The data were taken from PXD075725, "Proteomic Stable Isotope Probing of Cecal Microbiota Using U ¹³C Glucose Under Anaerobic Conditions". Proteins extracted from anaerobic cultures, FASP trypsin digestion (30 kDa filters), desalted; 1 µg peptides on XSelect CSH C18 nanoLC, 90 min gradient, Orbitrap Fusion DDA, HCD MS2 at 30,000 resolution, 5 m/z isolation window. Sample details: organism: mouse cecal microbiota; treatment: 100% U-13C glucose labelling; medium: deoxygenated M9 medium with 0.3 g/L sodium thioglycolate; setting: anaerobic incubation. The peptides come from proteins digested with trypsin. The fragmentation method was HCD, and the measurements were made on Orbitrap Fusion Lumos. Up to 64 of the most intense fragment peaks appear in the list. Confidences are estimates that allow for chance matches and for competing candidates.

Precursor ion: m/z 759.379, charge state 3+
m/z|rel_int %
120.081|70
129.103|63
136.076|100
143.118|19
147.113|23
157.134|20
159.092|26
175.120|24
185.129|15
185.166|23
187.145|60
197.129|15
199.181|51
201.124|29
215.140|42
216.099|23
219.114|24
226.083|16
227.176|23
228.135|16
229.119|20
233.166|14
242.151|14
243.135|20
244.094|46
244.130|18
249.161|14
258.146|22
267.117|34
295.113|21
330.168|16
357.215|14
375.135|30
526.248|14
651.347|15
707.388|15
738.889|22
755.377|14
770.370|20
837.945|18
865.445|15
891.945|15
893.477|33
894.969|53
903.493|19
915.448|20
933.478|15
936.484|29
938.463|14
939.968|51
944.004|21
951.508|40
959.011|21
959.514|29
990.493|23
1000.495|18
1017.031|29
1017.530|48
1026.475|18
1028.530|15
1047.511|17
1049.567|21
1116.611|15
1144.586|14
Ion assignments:
120.081	immonium F
175.120	y1+
216.099	a2+
226.083	b2-H2O+
244.094	b2+
375.135	b3+
707.388	y12++
837.945	y14++
894.969	y15++
951.508	y16++
1017.031	y17++
1017.530	y17++ isotope
1144.586	y10+
ID: NEMLNNFLRPGLQDLC[Carbamidomethyl]VSR
Certainty: 0.99
Modifications: carbamidomethylation on C16
Elemental formula: C96H158N30O30S2
Intensity explained: 25%
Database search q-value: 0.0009